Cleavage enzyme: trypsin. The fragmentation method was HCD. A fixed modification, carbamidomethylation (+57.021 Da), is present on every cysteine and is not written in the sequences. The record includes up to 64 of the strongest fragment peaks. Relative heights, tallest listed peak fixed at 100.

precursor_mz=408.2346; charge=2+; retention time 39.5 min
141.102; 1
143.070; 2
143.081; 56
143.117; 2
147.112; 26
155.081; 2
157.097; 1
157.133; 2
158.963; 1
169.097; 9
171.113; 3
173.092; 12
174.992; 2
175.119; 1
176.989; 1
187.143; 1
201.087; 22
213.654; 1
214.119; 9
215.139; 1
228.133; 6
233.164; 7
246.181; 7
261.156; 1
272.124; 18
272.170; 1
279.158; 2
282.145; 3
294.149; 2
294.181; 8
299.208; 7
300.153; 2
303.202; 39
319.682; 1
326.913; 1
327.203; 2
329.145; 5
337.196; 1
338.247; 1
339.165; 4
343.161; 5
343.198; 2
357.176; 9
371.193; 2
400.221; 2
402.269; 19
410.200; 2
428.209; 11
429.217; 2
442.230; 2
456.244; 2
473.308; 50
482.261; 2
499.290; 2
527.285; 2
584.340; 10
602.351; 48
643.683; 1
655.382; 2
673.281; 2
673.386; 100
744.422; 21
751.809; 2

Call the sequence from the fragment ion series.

The neutral mass calculated from the precursor m/z 408.2346 and charge 2+ is 814.455 Da.

y fragments, read from the C-terminus, starting with one water and one proton (19.018):
y1 147.112: +128.094 = K
y2 246.181: +99.069 = V
y3 303.202: +57.021 = G
y4 402.269: +99.067 = V
y5 473.308: +71.039 = A
y6 602.351: +129.043 = E
y7 673.386: +71.035 = A
y8 744.422: +71.036 = A
Taking the last y ion from MH+ leaves 71.04 = A

b ions read from the N-terminal end; the starting point is a proton (1.007):
b2 143.081: +142.074 = perhaps A + A
b3 214.119: +71.038 = A
b4 343.161: +129.042 = E

Peptide: AAAEAVGVK | calculated mass: 814.455 Da.

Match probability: 0.99
Matched peaks:
| m/z | ion |
|---|---|
| 143.08 | b2 |
| 143.12 | int(AV-CO) |
| 147.11 | y1 |
| 157.10 | int(VG) |
| 171.11 | int(AV) |
| 173.09 | int(AE-CO) |
| 201.09 | int(AE) |
| 214.12 | b3 |
| 228.13 | int(AVG) |
| 246.18 | y2 |
| 272.12 | int(AAE) |
| 282.15 | int(EAV-H2O) |
| 300.15 | int(EAV) |
| 303.20 | y3 |
| 327.20 | int(AVGV) |
| 337.20 | y7 2+ |
| 343.16 | b4 |
| 357.18 | int(EAVG) |
| 371.19 | int(AEAV) |
| 402.27 | y4 |
| 473.31 | y5 |
| 584.34 | y6-H2O |
| 602.35 | y6 |
| 655.38 | y7-H2O |
| 673.39 | y7 |
| 744.42 | y8 |